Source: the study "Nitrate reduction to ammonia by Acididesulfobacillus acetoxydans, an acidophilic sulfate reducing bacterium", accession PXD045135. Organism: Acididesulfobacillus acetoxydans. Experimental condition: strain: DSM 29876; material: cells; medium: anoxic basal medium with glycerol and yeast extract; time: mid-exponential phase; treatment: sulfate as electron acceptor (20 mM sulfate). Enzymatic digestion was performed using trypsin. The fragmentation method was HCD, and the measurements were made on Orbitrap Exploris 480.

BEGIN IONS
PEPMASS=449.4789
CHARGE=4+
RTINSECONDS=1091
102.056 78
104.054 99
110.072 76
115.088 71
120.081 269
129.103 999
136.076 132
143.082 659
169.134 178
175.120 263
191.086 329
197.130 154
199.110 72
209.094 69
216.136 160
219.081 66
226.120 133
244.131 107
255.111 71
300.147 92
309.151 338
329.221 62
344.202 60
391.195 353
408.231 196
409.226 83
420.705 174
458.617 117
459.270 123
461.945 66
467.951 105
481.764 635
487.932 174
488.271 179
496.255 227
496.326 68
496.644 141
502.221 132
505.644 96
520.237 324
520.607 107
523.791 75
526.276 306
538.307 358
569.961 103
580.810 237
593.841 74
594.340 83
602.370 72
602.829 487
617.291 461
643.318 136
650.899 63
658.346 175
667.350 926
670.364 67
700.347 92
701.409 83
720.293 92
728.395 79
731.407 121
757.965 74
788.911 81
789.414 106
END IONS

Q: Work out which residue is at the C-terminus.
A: The residue is arginine (R).

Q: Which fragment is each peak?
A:
- y_1, 175.120
- y_5++, 344.202
- y_6++, 408.231
- y_7++, 481.764
- y_8++, 538.307
- y_9++, 602.829
- y_10++, 667.350
- y_11+++, 487.932
- y_12++, 788.911
- y_12+++, 526.276
- y_13+++, 569.961
- b_2, 219.081
- b_6, 720.293
- y_5-NH3, 670.364
- y_10-H2O++, 658.346
- a_2, 191.086
- int DKEE, 502.221
- Imm-E, 102.056
- Imm-M, 104.054
- Imm-F, 120.081
- y_11+++ iso1, 488.271
- y_12++ iso1, 789.414

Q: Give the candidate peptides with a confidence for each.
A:
* SMDKEELFQERLNR (prob. 0.99)

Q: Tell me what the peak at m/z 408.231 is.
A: Identity of m/z 408.231: y_6++ - the last 6 residues (QERLNR), charge 2+.

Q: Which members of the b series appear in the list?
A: b2 and b6.